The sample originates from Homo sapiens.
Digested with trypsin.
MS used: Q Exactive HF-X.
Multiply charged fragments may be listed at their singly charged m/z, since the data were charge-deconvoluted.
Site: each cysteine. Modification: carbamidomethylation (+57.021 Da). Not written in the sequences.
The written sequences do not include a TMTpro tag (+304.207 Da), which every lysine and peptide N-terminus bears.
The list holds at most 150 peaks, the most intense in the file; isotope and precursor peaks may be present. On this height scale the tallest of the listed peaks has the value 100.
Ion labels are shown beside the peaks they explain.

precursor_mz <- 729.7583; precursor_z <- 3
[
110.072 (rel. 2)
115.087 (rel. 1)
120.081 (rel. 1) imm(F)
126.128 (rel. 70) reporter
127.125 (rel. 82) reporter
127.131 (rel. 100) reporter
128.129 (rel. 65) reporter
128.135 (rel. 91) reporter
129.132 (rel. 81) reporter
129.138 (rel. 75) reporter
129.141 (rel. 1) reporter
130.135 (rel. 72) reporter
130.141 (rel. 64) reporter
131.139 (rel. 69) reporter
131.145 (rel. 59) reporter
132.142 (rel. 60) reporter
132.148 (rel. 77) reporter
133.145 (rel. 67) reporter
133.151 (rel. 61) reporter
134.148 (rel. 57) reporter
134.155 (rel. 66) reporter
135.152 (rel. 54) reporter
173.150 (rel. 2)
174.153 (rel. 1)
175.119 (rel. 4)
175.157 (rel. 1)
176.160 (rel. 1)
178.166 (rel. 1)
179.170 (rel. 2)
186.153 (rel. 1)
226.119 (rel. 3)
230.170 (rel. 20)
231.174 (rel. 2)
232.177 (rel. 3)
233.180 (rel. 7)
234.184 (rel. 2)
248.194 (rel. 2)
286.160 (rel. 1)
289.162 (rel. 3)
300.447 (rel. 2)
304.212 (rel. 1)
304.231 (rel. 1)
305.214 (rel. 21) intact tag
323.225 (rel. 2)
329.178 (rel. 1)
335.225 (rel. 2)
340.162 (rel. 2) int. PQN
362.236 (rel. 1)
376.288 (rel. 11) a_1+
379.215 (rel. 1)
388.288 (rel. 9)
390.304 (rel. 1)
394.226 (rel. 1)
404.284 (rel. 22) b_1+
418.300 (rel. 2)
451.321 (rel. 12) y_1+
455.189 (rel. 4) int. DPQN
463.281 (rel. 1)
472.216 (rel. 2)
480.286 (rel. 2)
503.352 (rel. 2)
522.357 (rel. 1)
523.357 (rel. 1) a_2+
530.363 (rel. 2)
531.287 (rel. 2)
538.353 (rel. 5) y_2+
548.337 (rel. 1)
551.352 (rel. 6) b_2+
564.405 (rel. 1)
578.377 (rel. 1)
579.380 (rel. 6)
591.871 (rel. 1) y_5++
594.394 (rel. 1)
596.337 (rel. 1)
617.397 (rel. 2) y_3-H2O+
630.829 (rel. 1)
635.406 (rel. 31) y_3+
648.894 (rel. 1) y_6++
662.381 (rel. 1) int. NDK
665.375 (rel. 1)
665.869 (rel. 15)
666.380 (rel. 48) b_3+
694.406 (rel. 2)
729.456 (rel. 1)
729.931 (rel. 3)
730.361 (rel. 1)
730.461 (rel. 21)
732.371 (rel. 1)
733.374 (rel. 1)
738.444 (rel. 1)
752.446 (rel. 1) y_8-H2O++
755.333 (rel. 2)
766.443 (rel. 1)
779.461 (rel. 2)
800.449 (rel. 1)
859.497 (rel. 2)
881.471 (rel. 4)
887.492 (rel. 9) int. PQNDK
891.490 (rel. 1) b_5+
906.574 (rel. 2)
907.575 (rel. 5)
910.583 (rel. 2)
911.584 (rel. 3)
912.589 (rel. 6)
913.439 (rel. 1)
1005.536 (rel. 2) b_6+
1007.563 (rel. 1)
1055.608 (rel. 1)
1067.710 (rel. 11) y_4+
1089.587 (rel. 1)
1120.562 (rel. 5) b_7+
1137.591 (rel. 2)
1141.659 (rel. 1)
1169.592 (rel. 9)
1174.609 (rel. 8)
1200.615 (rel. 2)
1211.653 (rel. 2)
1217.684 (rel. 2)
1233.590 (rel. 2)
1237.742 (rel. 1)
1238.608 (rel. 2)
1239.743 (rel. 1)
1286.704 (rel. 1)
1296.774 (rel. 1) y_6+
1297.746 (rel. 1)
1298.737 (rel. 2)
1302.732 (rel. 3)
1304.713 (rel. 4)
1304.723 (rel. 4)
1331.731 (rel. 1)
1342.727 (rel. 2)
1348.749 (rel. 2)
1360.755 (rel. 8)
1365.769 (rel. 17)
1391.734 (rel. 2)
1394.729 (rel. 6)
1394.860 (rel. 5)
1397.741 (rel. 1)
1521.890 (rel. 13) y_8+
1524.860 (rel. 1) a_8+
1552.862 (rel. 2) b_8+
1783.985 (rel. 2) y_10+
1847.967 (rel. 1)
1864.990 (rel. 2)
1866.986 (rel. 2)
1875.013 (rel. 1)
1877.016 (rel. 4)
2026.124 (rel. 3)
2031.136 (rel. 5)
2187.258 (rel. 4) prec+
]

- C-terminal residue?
  The residue is lysine (K).

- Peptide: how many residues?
  11 residues.

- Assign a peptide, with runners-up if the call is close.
  VFDPQNDKPSK (confidence 0.99)

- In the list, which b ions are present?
  b1, b2, b3, b5, b6, b7 and b8.

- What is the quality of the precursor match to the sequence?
  +0.6 ppm, based on a calculated m/z of 729.7578.